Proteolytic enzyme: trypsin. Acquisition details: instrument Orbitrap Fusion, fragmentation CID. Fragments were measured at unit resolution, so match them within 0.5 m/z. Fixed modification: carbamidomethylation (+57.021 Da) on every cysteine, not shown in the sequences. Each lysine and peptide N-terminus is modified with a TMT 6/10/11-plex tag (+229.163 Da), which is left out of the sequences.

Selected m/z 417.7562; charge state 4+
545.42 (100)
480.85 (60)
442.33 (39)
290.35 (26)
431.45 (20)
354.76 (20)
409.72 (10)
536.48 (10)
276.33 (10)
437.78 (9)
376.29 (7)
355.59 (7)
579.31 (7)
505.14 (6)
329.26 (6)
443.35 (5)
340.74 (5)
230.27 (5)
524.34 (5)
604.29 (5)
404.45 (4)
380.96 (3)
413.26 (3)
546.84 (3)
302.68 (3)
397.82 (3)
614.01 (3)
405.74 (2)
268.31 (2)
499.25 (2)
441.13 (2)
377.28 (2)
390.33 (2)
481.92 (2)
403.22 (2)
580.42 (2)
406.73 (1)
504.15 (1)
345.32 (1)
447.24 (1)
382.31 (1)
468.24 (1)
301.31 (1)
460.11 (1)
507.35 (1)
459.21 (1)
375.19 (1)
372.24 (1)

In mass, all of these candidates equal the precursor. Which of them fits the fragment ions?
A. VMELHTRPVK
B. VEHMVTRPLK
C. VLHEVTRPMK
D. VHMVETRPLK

C, peptide VLHEVTRPMK.

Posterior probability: 0.99
Peak labels: 376.29 -> y1; 604.29 -> y3; 431.45 -> y5++; 480.85 -> y6++; 545.42 -> y7++; 614.01 -> y8++; 409.72 -> y8+++; 329.26 -> b1; 442.33 -> b2; 579.31 -> b3; 290.35 -> b3++; 354.76 -> b4++; 404.45 -> b5++; 536.48 -> y7-H2O++; 377.28 -> y1 iso1; 443.35 -> b2 iso1; 580.42 -> b3 iso1